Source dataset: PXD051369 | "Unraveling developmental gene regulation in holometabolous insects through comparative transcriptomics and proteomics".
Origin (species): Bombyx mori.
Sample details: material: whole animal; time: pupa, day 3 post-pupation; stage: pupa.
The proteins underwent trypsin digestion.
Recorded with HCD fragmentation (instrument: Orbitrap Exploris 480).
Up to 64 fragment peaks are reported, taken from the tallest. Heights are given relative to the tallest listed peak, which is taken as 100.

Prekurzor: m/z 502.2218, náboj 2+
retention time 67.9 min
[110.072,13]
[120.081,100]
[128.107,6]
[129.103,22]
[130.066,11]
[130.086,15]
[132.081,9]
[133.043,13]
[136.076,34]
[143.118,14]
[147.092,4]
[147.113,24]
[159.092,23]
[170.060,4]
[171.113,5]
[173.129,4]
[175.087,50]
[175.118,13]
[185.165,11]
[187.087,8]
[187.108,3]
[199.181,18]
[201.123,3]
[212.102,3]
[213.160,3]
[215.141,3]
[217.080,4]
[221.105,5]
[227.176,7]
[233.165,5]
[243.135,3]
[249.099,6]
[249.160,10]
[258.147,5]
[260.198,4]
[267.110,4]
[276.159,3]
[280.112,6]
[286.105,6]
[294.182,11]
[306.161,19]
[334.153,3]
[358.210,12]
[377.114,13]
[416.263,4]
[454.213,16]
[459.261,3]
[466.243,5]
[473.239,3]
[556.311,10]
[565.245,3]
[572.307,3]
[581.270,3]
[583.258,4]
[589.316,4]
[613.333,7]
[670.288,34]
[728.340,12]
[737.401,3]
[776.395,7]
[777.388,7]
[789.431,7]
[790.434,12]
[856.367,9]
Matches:
1. FWSEC[+57.0215]FK - high
Modified residues: carbamidomethylation on C5; Molecular formula: C48H62N10O12S; Theoretical neutral mass: 1002.4269 Da; Share of listed intensity explained: 44%; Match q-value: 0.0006; Protein: Venom dipeptidyl peptidase 4 (A0A8R2AMY6); Position in protein: 733-739; Species: Bombyx mori; Stretches of unproven order: none
Identified fragments:
mz,ion
120.081,F immonium
129.103,y1-H2O
130.086,y1-NH3
133.043,C(cam) immonium
147.113,y1
159.092,W immonium
294.182,y2
306.161,a2
334.153,b2
377.114,int SEC[+57.0215]
454.213,y3
565.245,y4-H2O
583.258,y4
670.288,y5
856.367,y6